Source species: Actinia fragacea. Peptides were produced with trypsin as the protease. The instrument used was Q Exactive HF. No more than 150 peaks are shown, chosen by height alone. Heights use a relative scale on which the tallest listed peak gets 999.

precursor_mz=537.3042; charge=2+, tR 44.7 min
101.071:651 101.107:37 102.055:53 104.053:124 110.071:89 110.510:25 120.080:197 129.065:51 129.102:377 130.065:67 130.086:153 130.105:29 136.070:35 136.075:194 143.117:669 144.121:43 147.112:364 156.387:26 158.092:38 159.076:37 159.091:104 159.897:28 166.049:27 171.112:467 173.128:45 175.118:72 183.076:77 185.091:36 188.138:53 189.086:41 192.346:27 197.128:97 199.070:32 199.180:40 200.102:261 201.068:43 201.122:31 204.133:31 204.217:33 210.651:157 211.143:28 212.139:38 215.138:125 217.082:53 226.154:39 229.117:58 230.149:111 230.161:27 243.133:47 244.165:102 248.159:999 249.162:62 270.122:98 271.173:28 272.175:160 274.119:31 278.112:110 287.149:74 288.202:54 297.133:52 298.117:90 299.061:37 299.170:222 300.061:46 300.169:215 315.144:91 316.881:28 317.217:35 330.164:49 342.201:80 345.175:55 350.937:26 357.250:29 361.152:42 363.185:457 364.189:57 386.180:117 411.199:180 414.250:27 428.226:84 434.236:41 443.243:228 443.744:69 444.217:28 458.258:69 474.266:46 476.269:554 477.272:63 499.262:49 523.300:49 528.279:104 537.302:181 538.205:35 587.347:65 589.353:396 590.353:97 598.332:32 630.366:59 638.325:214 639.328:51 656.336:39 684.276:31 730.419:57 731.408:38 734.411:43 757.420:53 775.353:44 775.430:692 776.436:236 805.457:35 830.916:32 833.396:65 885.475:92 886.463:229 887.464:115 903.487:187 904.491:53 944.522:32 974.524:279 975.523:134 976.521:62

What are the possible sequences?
{"VAQWLLDTK": "99%"}

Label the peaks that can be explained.
  248.159 y2
  775.430 y6
  143.117 a2
  101.071 Q immonium
  476.269 y4
  171.112 b2
  363.185 y3
  589.353 y5
  129.102 y1-H2O
  147.112 y1
  974.524 y8
  200.102 int AQ
  776.436 y6 13C
  886.463 y7-NH3
  443.243 y7-H2O^2
  299.170 b3
  300.169 int WL
  903.487 y7
  537.302 p^2
  272.175 int WL-CO
  130.086 y1-NH3
  975.523 y8 13C
  386.180 int AQW
  887.464 y7-NH3 13C
  230.149 y2-H2O
  528.279 int WLLD
  159.091 W immonium
  590.353 y5 13C
  885.475 y7-H2O
  315.144 int QW
  428.226 int QWL
  342.201 int LLD
  287.149 int QW-CO
  443.744 y7-H2O^2 13C
  458.258 y4-H2O
  477.272 y4 13C
  976.521 y8 13C2
  249.162 y2 13C
  229.117 int LD
  364.189 y3 13C
  345.175 y3-H2O
  757.420 y6-H2O
  904.491 y7 13C
  217.082 int DT
  330.164 int LDT
  499.262 int AQWL
  144.121 a2 13C
  189.086 int DT-CO
  101.107 K immonium
  598.332 b5
  199.070 int DT-H2O
  201.122 int LD-CO
  130.105 y1-H2O 13C
  271.173 a3

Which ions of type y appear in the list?
y1, y2, y3, y4, y5, y6, y7 and y8.